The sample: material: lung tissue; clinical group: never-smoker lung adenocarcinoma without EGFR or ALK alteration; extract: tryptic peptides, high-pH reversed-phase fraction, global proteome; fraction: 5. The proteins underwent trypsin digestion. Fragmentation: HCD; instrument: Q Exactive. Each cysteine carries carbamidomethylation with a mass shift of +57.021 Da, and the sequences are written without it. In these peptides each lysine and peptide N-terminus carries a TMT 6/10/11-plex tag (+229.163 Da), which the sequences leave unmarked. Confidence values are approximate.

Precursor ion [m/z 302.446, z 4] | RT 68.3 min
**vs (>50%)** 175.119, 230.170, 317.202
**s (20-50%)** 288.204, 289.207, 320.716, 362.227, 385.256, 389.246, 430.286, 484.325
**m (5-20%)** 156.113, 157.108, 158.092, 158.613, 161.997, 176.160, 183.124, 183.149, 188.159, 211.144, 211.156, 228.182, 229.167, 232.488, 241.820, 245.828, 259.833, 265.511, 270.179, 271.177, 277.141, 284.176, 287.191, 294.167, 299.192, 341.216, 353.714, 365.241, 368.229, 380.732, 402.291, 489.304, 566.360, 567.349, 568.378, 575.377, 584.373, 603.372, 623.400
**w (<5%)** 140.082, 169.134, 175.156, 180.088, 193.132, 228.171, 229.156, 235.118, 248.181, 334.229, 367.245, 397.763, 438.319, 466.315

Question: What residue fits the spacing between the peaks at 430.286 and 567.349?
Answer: Gap of 137.063 observed, consistent with residue mass 137.059 for histidine (H).

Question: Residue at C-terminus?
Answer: Arginine, R.

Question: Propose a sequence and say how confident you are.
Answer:
#1 SLHRVPLR - 99%

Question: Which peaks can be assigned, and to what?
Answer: y1 +R = 175.119, y2 +L = 288.204, y3 +P = 385.256, y3 2+ = 193.132, y4 +V = 484.325, y5 2+ +R = 320.716, y6 2+ +H = 389.246, y6 3+ = 259.833, b1 +S = 317.202, b2 +L = 430.286, b3 +H = 567.349, b3 2+ = 284.176, b4 2+ +R = 362.227, b4 3+ = 241.820, y1-H2O = 157.108, y1-NH3 = 158.092, y2-NH3 = 271.177, y3-H2O = 367.245, y3-NH3 = 368.229, y4-H2O = 466.315, y5-NH3 = 623.400, y6-NH3 2+ = 380.732, b4-NH3 2+ = 353.714, a1 = 289.207, a2 = 402.291, int. PL-CO = 183.149, int. PL = 211.144, int. HR = 294.167, intact tag = 230.170

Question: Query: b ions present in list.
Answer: b1, b2, b3 and b4.

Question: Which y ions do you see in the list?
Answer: y1, y2, y3, y4, y5 and y6.

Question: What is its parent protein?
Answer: Cathepsin E (CTSE, P14091), residues 20 to 27.